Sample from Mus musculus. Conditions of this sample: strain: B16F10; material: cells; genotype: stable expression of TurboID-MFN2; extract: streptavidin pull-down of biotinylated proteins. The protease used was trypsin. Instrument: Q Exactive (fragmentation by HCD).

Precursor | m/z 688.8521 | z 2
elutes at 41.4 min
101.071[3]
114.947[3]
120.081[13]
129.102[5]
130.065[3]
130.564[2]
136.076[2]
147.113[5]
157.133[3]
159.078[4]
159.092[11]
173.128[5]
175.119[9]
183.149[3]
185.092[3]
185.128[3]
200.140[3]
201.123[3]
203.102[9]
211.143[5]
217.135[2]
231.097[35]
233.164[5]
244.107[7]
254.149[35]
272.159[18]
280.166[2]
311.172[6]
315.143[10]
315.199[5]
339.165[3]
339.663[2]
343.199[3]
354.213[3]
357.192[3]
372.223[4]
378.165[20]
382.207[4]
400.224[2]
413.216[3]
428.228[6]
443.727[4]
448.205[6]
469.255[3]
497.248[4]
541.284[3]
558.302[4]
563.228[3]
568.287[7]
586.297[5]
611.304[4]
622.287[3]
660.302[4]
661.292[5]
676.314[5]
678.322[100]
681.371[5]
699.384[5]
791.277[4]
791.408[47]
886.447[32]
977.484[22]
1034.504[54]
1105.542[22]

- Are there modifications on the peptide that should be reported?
  No, none to report.

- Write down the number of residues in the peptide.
  Number of residues: 13.

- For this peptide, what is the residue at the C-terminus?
  Arginine, i.e. R.

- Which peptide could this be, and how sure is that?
  ASLAGWLPSSMTR
How sure: very strong, 99%
Alternatives: none close

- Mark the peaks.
  157.133,int LA-CO
159.078,b2
159.092,imm. W
173.128,int SL-CO
175.119,y1
183.149,int LP-CO
185.092,int PS
185.128,int LA
201.123,int SL
211.143,int LP
244.107,int GW
254.149,b3-H2O
272.159,b3
315.143,int AGW
339.663,y6^2+
343.199,b4
357.192,int GWL
372.223,a5
382.207,b5-H2O
400.224,b5
428.228,int LAGW
558.302,a6
568.287,b6-H2O
586.297,b6
660.302,y6-H2O
661.292,y6-NH3
678.322,y6
681.371,b7-H2O
699.384,b7
791.408,y7
977.484,y8
1034.504,y9
1105.542,y10

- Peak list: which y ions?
  y1, y6, y7, y8, y9 and y10.